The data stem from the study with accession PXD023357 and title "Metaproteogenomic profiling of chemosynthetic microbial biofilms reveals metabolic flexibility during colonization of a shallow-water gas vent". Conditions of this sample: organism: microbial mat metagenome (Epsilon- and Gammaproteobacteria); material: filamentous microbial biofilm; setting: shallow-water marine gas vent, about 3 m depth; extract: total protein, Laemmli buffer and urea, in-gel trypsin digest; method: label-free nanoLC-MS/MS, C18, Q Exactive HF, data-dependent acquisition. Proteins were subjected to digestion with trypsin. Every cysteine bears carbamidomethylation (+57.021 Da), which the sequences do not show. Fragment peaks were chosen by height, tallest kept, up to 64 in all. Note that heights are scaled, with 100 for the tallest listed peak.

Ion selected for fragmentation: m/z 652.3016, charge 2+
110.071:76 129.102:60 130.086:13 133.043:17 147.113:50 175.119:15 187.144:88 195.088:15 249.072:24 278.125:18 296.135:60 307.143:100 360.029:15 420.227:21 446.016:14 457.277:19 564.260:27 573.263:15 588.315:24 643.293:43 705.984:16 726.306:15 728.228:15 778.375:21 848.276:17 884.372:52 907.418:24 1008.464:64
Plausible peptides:
- TGHTEGSVDICK | moderate
- TGHTEGSVDLCK | very low
Precursor neutral mass: 1302.589 Da
Ions assigned for the first candidate: 110.071: H immonium, 129.102: y1-H2O, 130.086: y1-NH3, 133.043: C(cam) immonium, 147.113: y1, 195.088: int. GH, 278.125: b3-H2O, 296.135: b3, 307.143: y2, 420.227: y3, 564.260: y10-H2O(2+), 573.263: y10(2+), 643.293: precursor-H2O(2+), 778.375: y7, 884.372: b9, 907.418: y8, 1008.464: y9